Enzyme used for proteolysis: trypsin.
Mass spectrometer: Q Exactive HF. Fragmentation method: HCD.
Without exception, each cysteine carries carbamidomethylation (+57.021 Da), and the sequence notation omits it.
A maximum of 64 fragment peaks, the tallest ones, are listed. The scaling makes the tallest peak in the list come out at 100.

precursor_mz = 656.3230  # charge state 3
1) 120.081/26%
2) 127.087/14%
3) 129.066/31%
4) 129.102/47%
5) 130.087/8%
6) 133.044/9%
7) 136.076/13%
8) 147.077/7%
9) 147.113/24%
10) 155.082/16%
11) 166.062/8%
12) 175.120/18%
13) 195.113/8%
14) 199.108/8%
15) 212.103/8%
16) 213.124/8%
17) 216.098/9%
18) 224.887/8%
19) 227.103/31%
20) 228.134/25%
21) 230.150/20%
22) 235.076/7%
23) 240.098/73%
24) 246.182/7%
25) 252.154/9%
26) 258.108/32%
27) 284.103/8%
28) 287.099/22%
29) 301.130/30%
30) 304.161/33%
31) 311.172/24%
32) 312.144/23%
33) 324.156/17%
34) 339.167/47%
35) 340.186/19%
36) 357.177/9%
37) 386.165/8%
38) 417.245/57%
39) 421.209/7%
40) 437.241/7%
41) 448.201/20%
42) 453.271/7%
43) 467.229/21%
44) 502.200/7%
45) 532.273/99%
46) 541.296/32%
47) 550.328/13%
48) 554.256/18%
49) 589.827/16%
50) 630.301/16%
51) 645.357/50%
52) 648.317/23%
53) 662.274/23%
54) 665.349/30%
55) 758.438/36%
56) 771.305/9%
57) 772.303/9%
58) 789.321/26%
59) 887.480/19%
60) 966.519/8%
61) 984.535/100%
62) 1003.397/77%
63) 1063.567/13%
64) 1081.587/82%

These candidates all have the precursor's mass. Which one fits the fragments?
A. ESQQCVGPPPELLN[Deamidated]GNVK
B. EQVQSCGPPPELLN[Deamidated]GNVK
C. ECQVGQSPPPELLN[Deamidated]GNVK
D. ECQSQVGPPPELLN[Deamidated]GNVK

Option B: EQVQSCGPPPELLN[Deamidated]GNVK.

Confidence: almost certain, 99%
Peak labels:
  127.087 internal GP-CO
  129.102 y1-H2O+
  130.087 y1-NH3+
  133.044 immonium C(cam)
  147.113 y1+
  155.082 internal GP
  195.113 internal PP
  199.108 internal PE-CO
  216.098 internal QS
  227.103 internal PE
  228.134 internal QV
  240.098 b2-H2O+
  246.182 y2+
  258.108 b2+
  287.099 internal N[Deamidated]GN
  324.156 internal PPE
  339.167 b3-H2O+
  340.186 internal PEL
  357.177 b3+
  386.165 internal N[Deamidated]GNV
  417.245 y4+
  421.209 internal PPPE
  437.241 internal PPEL
  453.271 internal PELL
  467.229 b4-H2O+
  532.273 y5+
  541.296 y10++
  550.328 internal PPELL
  554.256 b5-H2O+
  589.827 y11++
  645.357 y6+
  665.349 internal PPELLN[Deamidated]
  758.438 y7+
  771.305 b7-H2O+
  789.321 b7+
  887.480 y8+
  966.519 y9-H2O+
  984.535 y9+
  1081.587 y10+